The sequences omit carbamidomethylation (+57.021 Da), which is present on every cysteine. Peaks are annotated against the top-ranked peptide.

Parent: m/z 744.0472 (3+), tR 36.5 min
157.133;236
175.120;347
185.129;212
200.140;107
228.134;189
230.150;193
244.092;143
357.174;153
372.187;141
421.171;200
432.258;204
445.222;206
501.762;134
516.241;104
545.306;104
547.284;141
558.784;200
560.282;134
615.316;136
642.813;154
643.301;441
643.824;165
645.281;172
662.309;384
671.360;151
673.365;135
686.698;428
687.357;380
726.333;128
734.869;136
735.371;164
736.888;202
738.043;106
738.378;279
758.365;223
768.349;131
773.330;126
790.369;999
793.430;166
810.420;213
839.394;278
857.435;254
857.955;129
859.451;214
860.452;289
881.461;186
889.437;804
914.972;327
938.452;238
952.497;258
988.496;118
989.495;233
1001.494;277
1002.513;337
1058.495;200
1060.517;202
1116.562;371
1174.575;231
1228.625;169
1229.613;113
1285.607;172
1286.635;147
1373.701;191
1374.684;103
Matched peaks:
y1 175.12
y3 432.26
y4 547.28
y5 662.31
y6 790.37
y7 889.44
y7(2+) 445.22
y8 1002.51
y8(2+) 501.76
y9 1116.56
y9(2+) 558.78
y10(2+) 615.32
y12 1373.70
y12(2+) 687.36
y13(2+) 736.89
y14(2+) 793.43
y15(2+) 857.96
y16(2+) 914.97
y18(3+) 686.70
b5 516.24
b6 645.28
b7 758.37
b8 857.44
b10 1001.49
b12 1228.63
b13(2+) 671.36
y6-NH3 773.33
precursor-H2O(3+) 738.04
precursor-NH3(3+) 738.38
internal-LN-CO 200.14
internal-LN 228.13
internal-TK 230.15
internal-NE 244.09
internal-NEL 357.17
internal-KNE 372.19
Putative IDs:
1. GDTKNELVSGLNLVQDDKER 99%
Mods: none; Molecular formula: C92H156N28O36; Precursor mass error: -1.8 ppm; Bonds covered: 15 of 19; Source protein: Serpin domain-containing protein (PSYICH_LOCUS5974, A0A9P0CSX8); Organism: Psylliodes chrysocephalus; Neutral mass: 2229.120 Da; Residues the ladder does not order: G1-D2, T3-K4, S9-G10, K18-E19

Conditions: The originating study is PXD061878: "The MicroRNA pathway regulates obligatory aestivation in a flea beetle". Source species: Psylliodes chrysocephalus. Experimental condition: material: whole body, adult females (pool of 4). The sample was digested using trypsin. Mass spectrometer: Q Exactive. Fragmentation method: HCD.